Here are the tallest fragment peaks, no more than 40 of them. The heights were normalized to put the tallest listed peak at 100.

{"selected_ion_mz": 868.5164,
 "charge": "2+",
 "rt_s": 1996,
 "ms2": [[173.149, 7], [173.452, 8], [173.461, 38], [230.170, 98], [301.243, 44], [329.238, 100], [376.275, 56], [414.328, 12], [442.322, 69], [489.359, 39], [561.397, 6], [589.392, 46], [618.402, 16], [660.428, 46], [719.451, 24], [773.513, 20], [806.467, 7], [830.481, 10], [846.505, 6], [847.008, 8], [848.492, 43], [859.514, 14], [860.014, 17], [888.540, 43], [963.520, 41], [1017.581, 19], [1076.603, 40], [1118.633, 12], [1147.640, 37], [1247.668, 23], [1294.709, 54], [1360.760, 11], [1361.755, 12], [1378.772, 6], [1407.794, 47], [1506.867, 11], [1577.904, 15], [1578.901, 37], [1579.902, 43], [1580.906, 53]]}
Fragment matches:
y1 +K[TMT6plex]	376.28
y2 +L	489.36
y3 +E	618.40
y4 +T	719.45
y5 +E	848.49
y6 +D	963.52
y7 +L	1076.60
y8 +A	1147.64
y9 +F	1294.71
y10 +I	1407.79
b1 +[TMT6plex]-V	329.24
b2 +I	442.32
b3 +F	589.39
b4 +A	660.43
b5 +L	773.51
b6 +D	888.54
b7 +E	1017.58
b8 +T	1118.63
b9 +E	1247.67
b10 +L	1360.76
y5-H2O	830.48
a1	301.24
a2	414.33
a3	561.40
precursor-H2O^2	859.51
whole tag	230.17
precursor-H2O^2 iso1	860.01
b10 iso1	1361.76
Candidate peptides:
* [TMT6plex]-VIFALDETELK[TMT6plex] | 99%
PTMs: a TMT 6/10/11-plex tag on the N-terminus and a TMT 6/10/11-plex tag on K11
Chemical formula: C75[13C]8H136N14[15N]2O23
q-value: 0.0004
Source protein: EF-hand calcium-binding domain-containing protein 5 (EFCAB5, A4FU69)
Location: 97-107
Observed mass: 1735.018 Da

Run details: The sample under study is from Homo sapiens. Sample details: material: sperm from semen; clinical group: normal. The enzyme used for digestion was trypsin. How were the spectra acquired? On Orbitrap Fusion, using HCD.